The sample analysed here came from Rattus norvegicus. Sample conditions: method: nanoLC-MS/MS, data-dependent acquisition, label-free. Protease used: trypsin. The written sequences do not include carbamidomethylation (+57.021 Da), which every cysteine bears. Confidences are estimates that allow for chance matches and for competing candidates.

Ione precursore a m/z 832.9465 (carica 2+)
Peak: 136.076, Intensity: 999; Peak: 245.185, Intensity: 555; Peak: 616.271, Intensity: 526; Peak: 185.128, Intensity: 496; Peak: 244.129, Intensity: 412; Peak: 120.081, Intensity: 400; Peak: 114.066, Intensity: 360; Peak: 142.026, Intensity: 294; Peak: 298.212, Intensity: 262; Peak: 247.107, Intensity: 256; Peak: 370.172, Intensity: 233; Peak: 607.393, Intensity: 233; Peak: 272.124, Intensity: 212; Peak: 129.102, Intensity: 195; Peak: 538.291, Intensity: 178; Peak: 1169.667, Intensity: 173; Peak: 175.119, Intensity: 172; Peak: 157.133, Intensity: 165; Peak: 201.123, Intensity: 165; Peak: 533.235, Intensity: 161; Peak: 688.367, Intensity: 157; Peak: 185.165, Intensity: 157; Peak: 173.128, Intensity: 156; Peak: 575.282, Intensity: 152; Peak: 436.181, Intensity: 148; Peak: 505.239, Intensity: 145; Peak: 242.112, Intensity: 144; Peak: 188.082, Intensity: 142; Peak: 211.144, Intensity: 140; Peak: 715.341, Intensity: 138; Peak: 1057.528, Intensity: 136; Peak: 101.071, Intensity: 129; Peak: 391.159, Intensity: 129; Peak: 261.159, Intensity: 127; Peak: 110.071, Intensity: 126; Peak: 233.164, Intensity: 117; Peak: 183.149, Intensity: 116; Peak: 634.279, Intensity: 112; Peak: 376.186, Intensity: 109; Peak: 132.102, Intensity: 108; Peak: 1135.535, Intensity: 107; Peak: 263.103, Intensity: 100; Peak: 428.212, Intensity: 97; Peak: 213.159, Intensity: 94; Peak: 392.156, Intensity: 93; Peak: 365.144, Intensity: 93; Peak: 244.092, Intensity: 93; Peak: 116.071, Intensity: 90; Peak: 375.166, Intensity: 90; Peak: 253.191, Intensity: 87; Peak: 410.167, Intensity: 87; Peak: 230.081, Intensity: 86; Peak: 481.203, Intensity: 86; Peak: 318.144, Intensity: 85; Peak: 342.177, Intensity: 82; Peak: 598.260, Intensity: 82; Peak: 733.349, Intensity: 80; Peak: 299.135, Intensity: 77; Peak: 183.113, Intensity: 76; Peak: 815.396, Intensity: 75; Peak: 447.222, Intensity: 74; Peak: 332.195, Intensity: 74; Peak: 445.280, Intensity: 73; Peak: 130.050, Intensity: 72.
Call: LALFDQPGSGAYTVIL
Probability correct: 0.85
Monoisotopic mass: 1663.8821 Da | Intensity explained: 40% | Bond coverage: 7 of 15 | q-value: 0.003 | From protein: Polymeric immunoglobulin receptor (Pigr, P15083) | Protein positions: 412-427 | Cleavage: one end was not made by the enzyme | Order not shown by the fragments: L1-A2, D5-Q6, P7-A11, Y12-V14
Peak identities: 101.071 is imm. Q, 120.081 is imm. F, 132.102 is y1, 136.076 is imm. Y, 157.133 is a2, 185.128 is b2, 242.112 is internal-PGS, 245.185 is y2, 298.212 is b3, 299.135 is internal-PGSG, 332.195 is internal-ALF, 370.172 is internal-QPGS, 376.186 is internal-LFD, 391.159 is internal-FDQ, 445.280 is b4, 447.222 is internal-ALFD, 533.235 is internal-PGSGAY, 688.367 is b6, 1057.528 is b11